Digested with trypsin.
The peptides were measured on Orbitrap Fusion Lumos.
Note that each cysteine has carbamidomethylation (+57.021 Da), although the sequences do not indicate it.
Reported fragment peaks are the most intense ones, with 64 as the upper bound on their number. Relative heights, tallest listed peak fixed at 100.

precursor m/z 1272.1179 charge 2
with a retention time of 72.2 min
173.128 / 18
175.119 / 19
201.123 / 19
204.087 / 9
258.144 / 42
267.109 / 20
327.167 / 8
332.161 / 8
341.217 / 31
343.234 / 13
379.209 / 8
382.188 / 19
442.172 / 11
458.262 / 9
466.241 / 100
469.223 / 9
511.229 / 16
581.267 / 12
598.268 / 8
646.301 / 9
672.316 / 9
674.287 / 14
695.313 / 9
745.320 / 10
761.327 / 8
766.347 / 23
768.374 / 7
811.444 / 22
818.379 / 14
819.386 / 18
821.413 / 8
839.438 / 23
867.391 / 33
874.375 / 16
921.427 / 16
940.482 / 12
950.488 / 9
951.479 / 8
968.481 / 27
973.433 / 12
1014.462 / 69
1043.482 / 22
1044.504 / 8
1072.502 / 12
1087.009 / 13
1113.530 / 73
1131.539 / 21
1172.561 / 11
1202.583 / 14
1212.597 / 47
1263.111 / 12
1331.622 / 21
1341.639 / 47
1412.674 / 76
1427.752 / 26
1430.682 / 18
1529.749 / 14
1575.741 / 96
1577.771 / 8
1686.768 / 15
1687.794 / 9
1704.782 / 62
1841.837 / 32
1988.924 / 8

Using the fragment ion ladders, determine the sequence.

The 2+ precursor ion, m/z 1272.1179, has neutral mass 2542.221 Da.

With water plus a proton (19.018) as the starting point, the y ladder from the C-terminus reads:
y1 175.119: +156.101 = R
y3 379.209: +204.090 = possibly F + G (order not shown)
y4 466.241: +87.032 = S
y5 581.267: +115.026 = D
y6 695.313: +114.046 = N
y7 766.347: +71.034 = A
y8 867.391: +101.044 = T
y9 1014.462: +147.071 = F
y10 1113.530: +99.068 = V
y11 1212.597: +99.067 = V
y12 1341.639: +129.042 = E
y13 1412.674: +71.035 = A
y14 1575.741: +163.067 = Y
y15 1704.782: +129.041 = E
y16 1841.837: +137.055 = H
y17 1988.924: +147.087 = F
Step from the final y ion to the whole peptide (MH+): 554.30 = a gap (residues unknown)

b ladder from the N-terminus, baseline proton = 1.007:
b2 201.123: +200.116 = possibly L/I + S, or T + V (order not shown)
b3 258.144: +57.021 = G
b5 458.262: +200.118 = possibly L/I + S, or T + V (order not shown)
b 839.438: +381.176 = a gap (residues unknown)
b 968.481: +129.043 = E
b 1131.539: +163.058 = Y
b 1202.583: +71.044 = A
b 1331.622: +129.039 = E
b 1430.682: +99.060 = V
b 1529.749: +99.067 = V

Between the cleavages of b 458.262 and y 1988.924, by the precursor mass: 97.05 = P

Result: {200.116}G{200.118}PFHEYAEVVFTANDS{204.090}R, incomplete where a mass is shown.

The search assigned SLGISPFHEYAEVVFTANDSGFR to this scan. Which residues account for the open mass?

Gap 200.116 -> SL (200.116)
Gap 200.118 -> IS (200.116)
Gap 204.090 -> GF (204.090)
Calculated mass 2542.213 Da; observed 2542.221 Da.

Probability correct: 0.99
Fragment matches:
a2: 173.128
y1: 175.119
b2: 201.123
b3: 258.144
internal HE: 267.109
internal SPF: 332.161
y3: 379.209
internal PFH: 382.188
b5: 458.262
y4: 466.241
internal PFHE: 511.229
y5: 581.267
internal PFHEY: 674.287
y6: 695.313
y7: 766.347
a8: 811.444
b8: 839.438
y8: 867.391
y16^2: 921.427
a9: 940.482
b9: 968.481
y9: 1014.462
y18^2: 1043.482
y19^2: 1087.009
y10: 1113.530
b10: 1131.539
b11: 1202.583
y11: 1212.597
precursor-18^2: 1263.111
b12: 1331.622
y12: 1341.639
y13: 1412.674
b13: 1430.682
b14: 1529.749
y14: 1575.741
y15-18: 1686.768
y15: 1704.782
y16: 1841.837
y17: 1988.924